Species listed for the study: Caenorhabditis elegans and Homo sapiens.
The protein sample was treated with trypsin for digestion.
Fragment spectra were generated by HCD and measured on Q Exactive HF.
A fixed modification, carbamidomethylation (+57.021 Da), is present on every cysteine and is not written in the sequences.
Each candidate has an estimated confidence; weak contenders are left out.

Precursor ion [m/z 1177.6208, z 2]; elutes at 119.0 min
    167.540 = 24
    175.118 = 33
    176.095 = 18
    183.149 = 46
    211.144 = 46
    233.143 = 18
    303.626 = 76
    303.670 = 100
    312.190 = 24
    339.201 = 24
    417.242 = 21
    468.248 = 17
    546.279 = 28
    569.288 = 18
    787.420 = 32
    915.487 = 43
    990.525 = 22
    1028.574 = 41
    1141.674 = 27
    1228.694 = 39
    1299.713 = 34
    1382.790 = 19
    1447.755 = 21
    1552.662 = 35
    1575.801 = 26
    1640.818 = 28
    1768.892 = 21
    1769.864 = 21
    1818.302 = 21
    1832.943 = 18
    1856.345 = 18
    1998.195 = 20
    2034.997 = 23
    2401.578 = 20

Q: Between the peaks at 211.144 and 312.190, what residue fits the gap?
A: Delta = 101.046; match: threonine (T) (residue mass 101.048).

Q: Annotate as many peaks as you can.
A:
183.149: a2
211.144: b2
915.487: y7
1028.574: y8
1228.694: y10
1299.713: y11
175.118: y1
787.420: y6
546.279: y4
1141.674: y9
1575.801: y13
339.201: PLQ internal
312.190: b3
417.242: y3
1768.892: y15-64
1832.943: y15
468.248: PLQE internal

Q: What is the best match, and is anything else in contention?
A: PLTPLQEEM(+15.99)ASLLQQIEIER
Reliability: almost certain
Lower-ranked matches: -

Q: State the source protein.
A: Large ribosomal subunit protein mL46 (MRPL46, Q9H2W6, Homo sapiens), residues 62 to 81.

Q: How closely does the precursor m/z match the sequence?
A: Computed m/z 1177.6172, giving +3.0 ppm error.

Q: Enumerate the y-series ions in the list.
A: y1, y3, y4, y6, y7, y8, y9, y10, y11, y13 and y15.

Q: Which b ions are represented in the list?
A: b2 and b3.